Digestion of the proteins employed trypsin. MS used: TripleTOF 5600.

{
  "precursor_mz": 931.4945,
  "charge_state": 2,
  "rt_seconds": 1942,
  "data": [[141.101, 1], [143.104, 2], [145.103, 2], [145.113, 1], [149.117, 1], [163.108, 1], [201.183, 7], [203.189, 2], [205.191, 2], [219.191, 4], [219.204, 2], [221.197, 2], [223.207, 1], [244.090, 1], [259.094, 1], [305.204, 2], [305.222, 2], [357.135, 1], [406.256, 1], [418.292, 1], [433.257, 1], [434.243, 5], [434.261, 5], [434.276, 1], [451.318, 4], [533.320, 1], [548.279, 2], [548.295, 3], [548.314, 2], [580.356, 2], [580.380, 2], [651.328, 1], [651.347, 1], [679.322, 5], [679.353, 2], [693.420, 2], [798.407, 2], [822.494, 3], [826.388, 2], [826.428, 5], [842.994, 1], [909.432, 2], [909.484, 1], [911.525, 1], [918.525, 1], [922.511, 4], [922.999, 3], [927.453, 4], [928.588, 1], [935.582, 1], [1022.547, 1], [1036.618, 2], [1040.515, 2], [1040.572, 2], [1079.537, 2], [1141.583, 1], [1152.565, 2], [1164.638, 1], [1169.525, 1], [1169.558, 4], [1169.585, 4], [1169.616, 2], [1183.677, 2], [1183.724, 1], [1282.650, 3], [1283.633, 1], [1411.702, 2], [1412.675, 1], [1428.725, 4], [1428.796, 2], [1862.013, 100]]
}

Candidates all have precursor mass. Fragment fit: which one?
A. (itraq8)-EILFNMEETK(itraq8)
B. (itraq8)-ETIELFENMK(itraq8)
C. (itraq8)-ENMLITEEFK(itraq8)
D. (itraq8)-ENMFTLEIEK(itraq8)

D, that is, (itraq8)-ENMFTLEIEK(itraq8). Number of matched b and y ions: 4 for A, 4 for B, 7 for C and 17 for D.

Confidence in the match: 0.99
Ion assignments: 406.256 -> a1, 434.261 -> b1, 434.276 -> y1-NH3, 451.318 -> y1, 548.295 -> b2, 580.356 -> y2, 651.347 -> a3, 679.353 -> b3, 693.420 -> y3, 798.407 -> a4, 822.494 -> y4, 826.388 -> b4, 909.432 -> b5-H2O, 918.525 -> y5-NH3, 922.511 -> p-H2O++, 922.999 -> p-NH3++, 927.453 -> b5, 935.582 -> y5, 1022.547 -> b6-H2O, 1036.618 -> y6, 1040.515 -> b6, 1141.583 -> a7, 1152.565 -> b7-NH3, 1169.585 -> b7, 1183.677 -> y7, 1282.650 -> b8, 1283.633 -> b8 M+1, 1411.702 -> b9, 1428.796 -> y9, 1862.013 -> p